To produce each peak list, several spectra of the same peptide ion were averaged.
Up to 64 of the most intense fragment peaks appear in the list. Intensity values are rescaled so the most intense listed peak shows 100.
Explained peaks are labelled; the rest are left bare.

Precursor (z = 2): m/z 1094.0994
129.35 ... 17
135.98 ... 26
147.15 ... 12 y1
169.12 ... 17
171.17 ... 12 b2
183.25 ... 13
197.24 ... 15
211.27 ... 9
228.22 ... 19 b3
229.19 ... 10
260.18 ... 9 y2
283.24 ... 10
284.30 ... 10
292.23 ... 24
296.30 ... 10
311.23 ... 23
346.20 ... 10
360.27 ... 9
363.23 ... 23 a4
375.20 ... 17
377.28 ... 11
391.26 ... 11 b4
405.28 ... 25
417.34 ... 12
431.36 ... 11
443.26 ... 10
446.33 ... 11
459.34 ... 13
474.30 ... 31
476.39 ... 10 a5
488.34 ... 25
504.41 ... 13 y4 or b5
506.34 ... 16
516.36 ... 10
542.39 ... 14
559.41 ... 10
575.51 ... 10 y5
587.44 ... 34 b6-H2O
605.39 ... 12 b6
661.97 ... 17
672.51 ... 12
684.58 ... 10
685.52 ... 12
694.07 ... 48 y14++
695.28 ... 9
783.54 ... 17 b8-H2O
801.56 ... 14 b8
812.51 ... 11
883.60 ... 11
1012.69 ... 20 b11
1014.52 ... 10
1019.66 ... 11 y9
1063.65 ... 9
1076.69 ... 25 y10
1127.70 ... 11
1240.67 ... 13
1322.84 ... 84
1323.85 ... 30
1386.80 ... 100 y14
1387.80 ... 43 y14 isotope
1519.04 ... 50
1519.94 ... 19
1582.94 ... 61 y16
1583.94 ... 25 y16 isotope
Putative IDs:
1. VAGYLTPVPGGVGPM[Oxidation]TVAMLLK, 90%
2. VAGYLTPVPGGVGPMTVAM[Oxidation]LLK, 10%
These differ only in where the modification sits.
Explained intensity: 42%

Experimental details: The sample originates from Zea mays. The spectra were recorded with HCD fragmentation. Expect fragment mass errors of up to 0.5 m/z.